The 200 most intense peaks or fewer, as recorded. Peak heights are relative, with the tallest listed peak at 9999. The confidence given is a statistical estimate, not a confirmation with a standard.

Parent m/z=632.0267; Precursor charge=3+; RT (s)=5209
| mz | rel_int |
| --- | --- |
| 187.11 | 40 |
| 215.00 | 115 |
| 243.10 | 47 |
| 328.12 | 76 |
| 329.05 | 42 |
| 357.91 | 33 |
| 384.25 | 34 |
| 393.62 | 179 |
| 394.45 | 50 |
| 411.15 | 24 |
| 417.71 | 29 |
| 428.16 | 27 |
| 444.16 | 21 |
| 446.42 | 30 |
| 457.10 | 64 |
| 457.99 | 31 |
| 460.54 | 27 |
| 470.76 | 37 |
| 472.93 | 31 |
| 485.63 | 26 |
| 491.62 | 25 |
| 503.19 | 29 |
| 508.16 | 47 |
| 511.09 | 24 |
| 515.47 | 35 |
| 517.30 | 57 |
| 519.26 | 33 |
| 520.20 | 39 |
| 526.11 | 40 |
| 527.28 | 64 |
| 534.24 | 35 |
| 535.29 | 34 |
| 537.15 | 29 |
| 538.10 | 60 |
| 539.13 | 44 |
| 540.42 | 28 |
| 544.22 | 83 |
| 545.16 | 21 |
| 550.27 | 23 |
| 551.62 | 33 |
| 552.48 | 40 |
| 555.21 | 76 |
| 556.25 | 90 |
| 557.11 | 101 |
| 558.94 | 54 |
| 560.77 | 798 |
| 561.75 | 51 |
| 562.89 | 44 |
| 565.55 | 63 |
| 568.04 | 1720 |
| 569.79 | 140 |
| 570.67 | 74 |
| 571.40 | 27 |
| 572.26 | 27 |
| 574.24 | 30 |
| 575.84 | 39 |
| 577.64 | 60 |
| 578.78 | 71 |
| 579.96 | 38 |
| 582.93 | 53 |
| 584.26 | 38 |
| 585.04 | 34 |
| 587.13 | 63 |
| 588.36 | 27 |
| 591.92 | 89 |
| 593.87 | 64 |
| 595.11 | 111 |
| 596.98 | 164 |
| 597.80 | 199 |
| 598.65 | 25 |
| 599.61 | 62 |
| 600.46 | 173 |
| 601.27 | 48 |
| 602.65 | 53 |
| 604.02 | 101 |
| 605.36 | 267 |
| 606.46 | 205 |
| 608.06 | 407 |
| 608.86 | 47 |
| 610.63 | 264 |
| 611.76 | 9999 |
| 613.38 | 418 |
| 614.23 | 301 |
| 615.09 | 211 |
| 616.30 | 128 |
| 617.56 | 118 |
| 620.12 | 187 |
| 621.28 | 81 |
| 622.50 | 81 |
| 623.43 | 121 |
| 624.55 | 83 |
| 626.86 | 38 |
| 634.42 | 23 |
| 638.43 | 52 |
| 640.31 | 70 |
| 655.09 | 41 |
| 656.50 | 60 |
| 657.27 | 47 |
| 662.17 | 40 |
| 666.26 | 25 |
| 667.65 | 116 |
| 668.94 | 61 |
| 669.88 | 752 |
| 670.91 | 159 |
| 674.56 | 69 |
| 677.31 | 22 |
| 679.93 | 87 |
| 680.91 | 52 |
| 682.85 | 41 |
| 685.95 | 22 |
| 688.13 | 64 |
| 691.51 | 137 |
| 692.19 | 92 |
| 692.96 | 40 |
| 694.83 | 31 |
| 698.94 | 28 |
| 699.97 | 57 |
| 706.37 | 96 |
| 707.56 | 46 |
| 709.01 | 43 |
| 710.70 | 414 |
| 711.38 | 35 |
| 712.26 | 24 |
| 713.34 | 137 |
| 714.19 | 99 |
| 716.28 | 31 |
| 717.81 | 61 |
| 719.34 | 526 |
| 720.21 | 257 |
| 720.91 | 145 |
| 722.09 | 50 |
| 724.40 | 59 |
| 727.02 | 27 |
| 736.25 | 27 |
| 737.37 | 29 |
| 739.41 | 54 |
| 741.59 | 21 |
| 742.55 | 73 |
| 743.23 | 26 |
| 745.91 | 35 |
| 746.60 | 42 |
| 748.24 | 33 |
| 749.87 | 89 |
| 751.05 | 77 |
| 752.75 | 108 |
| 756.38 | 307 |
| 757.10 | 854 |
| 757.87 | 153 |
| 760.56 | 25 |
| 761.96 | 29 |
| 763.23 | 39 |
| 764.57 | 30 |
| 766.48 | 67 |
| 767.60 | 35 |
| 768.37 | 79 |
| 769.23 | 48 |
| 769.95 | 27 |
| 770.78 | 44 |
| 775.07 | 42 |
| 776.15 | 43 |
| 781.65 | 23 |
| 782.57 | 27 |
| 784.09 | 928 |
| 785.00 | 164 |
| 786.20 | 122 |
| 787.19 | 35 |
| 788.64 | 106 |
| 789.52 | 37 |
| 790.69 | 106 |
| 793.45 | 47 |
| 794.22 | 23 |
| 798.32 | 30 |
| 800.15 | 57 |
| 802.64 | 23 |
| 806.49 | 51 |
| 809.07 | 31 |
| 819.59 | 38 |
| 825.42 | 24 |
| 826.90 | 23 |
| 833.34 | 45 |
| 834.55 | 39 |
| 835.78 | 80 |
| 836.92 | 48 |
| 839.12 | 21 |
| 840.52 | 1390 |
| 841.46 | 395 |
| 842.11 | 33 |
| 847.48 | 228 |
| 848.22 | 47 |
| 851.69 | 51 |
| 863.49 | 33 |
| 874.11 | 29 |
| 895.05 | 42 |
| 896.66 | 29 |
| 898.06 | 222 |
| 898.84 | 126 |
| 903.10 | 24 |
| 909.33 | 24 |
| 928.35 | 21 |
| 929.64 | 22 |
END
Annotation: 611.76 [b12-H2O++] | 613.38 [y12++] | 669.88 [y13++] | 756.38 [b7] | 784.09 [y15++] | 840.52 [y16++] | 898.06 [y17++]
Candidate: VDIEVLSVLASLGASVH(+57.02)K, probability 35% / something unlisted, probability 65%
Measured neutral mass: 1893.058 Da

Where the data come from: Digestion enzyme: trypsin. Frag. method: CID. Low-resolution MS/MS; allow 0.5 m/z on fragment masses.